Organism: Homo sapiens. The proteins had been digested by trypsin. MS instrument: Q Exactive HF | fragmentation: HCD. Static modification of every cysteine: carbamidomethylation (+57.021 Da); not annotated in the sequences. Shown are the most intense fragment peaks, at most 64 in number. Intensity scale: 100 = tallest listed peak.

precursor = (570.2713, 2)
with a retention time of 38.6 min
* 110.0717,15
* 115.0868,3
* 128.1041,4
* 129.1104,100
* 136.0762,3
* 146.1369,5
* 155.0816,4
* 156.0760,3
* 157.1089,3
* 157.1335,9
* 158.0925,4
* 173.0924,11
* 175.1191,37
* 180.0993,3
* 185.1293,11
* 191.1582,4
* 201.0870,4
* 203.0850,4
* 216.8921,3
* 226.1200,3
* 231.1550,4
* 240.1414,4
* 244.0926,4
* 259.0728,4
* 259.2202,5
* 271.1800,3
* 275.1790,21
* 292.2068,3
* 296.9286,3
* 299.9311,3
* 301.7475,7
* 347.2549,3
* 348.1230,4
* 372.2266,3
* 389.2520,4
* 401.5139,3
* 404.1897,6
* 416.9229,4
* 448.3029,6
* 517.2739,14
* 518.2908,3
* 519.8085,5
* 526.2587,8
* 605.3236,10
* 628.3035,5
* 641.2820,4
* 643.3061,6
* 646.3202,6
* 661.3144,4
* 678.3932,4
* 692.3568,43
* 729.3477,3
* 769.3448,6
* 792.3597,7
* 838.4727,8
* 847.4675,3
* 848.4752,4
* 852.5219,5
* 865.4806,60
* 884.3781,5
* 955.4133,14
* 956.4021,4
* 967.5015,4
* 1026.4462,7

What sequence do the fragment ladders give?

In neutral form, the 2+ precursor at m/z 570.2713 has a mass of 1138.528 Da.

y ladder from the C-terminus, baseline water + proton = 19.018:
y1 175.1191: +156.1013 = R
y(n) 526.2587: +351.1396 = a gap of unknown composition
y(n) 641.2820: +115.0233 = D
y(n) 769.3448: +128.0628 = Q
y(n) 884.3781: +115.0333 = D
y(n) 955.4133: +71.0352 = A
y(n) 1026.4462: +71.0329 = A
From the last y ion to the intact peptide (MH+): 113.09 = L/I

Reading, N- to C-terminus: LAADQD{351.1396}R (unresolved stretches are given as masses). I and L are not distinguished.

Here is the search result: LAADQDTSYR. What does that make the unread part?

351.1396 = TSY (calculated 351.143)
Its calculated mass is 1138.525 Da, and the precursor gives 1138.528.

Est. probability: 0.99
Interpreted peaks: 136.0762 immonium Y, 157.1089 y1-H2O, 157.1335 a2, 158.0925 y1-NH3, 175.1191 y1, 185.1293 b2, 526.2587 y4, 641.2820 y5, 769.3448 y6, 884.3781 y7, 955.4133 y8, 1026.4462 y9